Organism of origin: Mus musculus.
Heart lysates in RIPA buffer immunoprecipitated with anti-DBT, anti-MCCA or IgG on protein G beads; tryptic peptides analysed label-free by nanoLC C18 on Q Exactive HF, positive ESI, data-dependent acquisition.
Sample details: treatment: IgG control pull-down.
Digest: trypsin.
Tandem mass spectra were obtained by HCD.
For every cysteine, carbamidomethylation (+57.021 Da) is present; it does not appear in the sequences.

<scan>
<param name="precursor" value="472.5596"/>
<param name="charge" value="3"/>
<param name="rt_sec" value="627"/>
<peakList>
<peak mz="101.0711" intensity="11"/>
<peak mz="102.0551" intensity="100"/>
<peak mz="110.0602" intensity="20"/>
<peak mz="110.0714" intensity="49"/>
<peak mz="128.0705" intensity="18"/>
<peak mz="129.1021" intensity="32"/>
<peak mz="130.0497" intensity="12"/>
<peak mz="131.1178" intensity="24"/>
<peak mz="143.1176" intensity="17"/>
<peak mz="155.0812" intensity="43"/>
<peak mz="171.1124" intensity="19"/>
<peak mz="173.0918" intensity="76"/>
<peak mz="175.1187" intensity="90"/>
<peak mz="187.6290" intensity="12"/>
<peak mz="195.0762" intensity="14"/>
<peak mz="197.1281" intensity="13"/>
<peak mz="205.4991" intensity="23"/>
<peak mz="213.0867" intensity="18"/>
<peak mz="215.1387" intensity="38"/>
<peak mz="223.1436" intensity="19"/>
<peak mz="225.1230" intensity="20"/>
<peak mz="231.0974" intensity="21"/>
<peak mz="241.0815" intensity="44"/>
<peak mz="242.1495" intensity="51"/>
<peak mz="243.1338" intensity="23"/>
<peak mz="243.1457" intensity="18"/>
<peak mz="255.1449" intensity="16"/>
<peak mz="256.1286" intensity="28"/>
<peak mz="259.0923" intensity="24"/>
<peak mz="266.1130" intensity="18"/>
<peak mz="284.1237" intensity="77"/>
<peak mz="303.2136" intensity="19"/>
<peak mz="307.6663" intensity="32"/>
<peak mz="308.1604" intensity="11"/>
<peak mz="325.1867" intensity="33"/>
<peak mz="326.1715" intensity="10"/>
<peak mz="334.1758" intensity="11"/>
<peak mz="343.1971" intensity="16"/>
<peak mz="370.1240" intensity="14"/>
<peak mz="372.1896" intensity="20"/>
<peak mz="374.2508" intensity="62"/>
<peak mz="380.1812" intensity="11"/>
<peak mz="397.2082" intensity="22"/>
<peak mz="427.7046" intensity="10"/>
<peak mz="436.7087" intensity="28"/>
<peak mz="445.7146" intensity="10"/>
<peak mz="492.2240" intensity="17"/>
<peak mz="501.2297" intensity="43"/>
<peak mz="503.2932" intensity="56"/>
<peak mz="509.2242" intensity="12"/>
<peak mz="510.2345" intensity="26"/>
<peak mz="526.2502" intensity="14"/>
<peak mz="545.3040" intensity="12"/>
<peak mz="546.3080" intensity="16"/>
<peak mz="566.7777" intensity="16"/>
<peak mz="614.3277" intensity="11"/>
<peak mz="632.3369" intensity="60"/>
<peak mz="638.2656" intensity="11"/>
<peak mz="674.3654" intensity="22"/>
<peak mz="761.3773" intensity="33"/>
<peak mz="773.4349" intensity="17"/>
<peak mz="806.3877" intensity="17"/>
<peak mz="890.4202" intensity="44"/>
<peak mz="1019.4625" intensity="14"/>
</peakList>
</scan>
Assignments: y1 175.1187, y2 303.2136, y3 374.2508, y3++ 187.6290, y4 503.2932, y5 632.3369, y6 761.3773, y7 890.4202, y7++ 445.7146, y8 1019.4625, y8++ 510.2345, y9++ 566.7777, b2 284.1237, b3 397.2082, b4 526.2502, y4-H2O++ 243.1457, y5-H2O 614.3277, y5-H2O++ 307.6663, y5-NH3++ 308.1604, y6-H2O++ 372.1896, y7-H2O++ 436.7087, y8-H2O++ 501.2297, b2-H2O 266.1130, b3-NH3 380.1812, b4-NH3 509.2242, b5-NH3 638.2656, a1 128.0705, a2 256.1286, internal LE-CO 215.1387, internal LE-H2O 225.1230, internal EE-CO 231.0974, internal EE-H2O 241.0815, internal QL 242.1495, internal LE 243.1338, internal EE 259.0923, immonium Q 101.0711, immonium E 102.0551
Suggested sequence: [+26.0157]-EQLEEEEEAKR (fairly high, 85%)
Modifications: an acetaldehyde adduct on the N-terminus; Calculated monoisotopic mass: 1414.6576 Da; Precursor mass error: -0.4 ppm; Share of listed intensity explained: 66%; Bonds covered: 9 of 10; Order not shown by the fragments: E1-Q2